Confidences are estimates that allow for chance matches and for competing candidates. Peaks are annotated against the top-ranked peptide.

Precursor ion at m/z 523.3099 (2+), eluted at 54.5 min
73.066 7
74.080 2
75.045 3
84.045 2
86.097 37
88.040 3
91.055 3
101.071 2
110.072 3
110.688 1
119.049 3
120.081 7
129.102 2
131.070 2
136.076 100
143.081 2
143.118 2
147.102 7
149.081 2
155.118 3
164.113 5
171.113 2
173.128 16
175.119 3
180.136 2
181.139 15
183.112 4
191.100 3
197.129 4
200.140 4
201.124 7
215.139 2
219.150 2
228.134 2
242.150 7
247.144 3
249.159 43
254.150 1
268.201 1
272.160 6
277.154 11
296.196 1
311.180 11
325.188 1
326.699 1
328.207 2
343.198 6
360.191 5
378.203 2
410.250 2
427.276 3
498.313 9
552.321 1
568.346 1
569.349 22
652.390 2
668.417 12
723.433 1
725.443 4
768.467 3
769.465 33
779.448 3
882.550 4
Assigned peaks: 181.139 -> y1 +R[Label:13C(6)] | 328.207 -> y2 +F | 427.276 -> y3 +V | 498.313 -> y4 +A | 569.349 -> y5 +A | 668.417 -> y6 +V | 769.465 -> y7 +T | 882.550 -> y8 +L | 277.154 -> b2 +YL | 378.203 -> b3 +T | 164.113 -> y1-NH3 | 311.180 -> y2-NH3 | 410.250 -> y3-NH3 | 552.321 -> y5-NH3 | 360.191 -> b3-H2O | 249.159 -> a2 | 143.081 -> AA internal | 143.118 -> VA-CO internal | 171.113 -> VA internal | 173.128 -> TV-CO internal | 183.112 -> TV-H2O internal | 197.129 -> LT-H2O internal | 201.124 -> TV internal | 215.139 -> LT internal | 219.150 -> VF-CO internal | 242.150 -> VAA internal | 247.144 -> VF internal | 254.150 -> TVA-H2O internal | 272.160 -> TVA internal | 343.198 -> TVAA internal | 86.097 -> immonium L/I | 120.081 -> immonium F | 136.076 -> immonium Y
Sequence: YLTVAAVFR[Label:13C(6)]
ID confidence: secure, 99%
Modified residues: a heavy SILAC label on R9
Cleavages seen: 8 of 8
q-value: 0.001
Observed mass: 1044.605 Da
Stretches of unproven order: none

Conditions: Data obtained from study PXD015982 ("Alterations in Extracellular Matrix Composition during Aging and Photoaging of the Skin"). Sample origin: Homo sapiens. The sample: material: skin, hip; extract: cellular fraction (NaCl/CHAPS). Proteins were subjected to digestion with trypsin. The instrument in this experiment was LTQ Orbitrap Velos.